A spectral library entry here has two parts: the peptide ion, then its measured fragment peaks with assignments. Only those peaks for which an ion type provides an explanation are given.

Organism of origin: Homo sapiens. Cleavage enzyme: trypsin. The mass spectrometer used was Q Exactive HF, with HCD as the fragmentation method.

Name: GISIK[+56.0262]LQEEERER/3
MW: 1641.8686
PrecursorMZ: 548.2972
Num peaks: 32
143.118 45 a2
171.114 10 b2
173.129 16 int IS-CO
175.120 10 y1
183.113 1 int IS-H2O
201.124 16 int IS
240.135 3 b3-H2O
242.151 1 int LQ
258.145 4 b3
270.218 3 int IK[+56.0262]-CO
295.157 2 y4++
298.215 3 int IK[+56.0262]
359.679 1 y5++
385.246 5 int SIK[+56.0262]
424.202 2 y6++
460.263 2 y3
462.585 2 y10+++
479.226 1 y7-H2O++
479.721 2 y7-NH3++
488.229 6 y7++
544.772 23 y8++
589.309 2 y4
628.321 2 y9-NH3++
636.833 56 y9++
693.374 17 y10++
727.884 5 y11-H2O++
736.891 100 y11++
830.366 2 y6-NH3
958.425 4 y7-NH3
975.452 1 y7
1071.508 3 y8-NH3
1088.529 1 y8
ID confidence: probable

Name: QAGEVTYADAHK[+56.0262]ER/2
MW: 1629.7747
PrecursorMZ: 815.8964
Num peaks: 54
129.066 3 int AG
136.076 3 Y immonium
172.108 19 a2
175.120 16 y1
182.093 14 b2-H2O
183.077 9 b2-NH3
187.072 48 int GE
200.104 19 b2
201.124 7 int VT
229.119 4 int EV
237.124 3 int TY-CO
239.115 4 b3-H2O
240.099 3 b3-NH3
257.124 6 b3
258.108 9 int AGE
265.119 3 int TY
286.140 9 int GEV
304.162 8 y2
357.177 6 int AGEV
358.176 2 a4
368.158 25 b4-H2O
369.140 32 b4-NH3
386.168 18 b4
441.729 4 y7++
457.244 2 a5
467.226 9 b5-H2O
468.212 10 b5-NH3
485.237 6 b5
488.286 15 y3
523.258 8 y8++
568.277 4 b6-H2O
569.259 15 b6-NH3
573.782 11 y9++
586.284 2 b6
608.319 2 y4-NH3
623.317 5 y10++
625.342 17 y4
679.356 3 y5-NH3
696.381 56 y5
716.343 6 y12++
731.339 3 b7-H2O
751.874 3 y13++
806.894 42 prec-H2O++
807.390 55 prec-NH3++
811.408 34 y6
882.445 57 y7
1045.509 60 y8
1128.552 5 y9-H2O
1129.541 6 y9-NH3
1146.558 100 y9
1245.625 36 y10
1374.669 6 y11
1414.673 2 y12-NH3
1431.688 27 y12
ID confidence: probable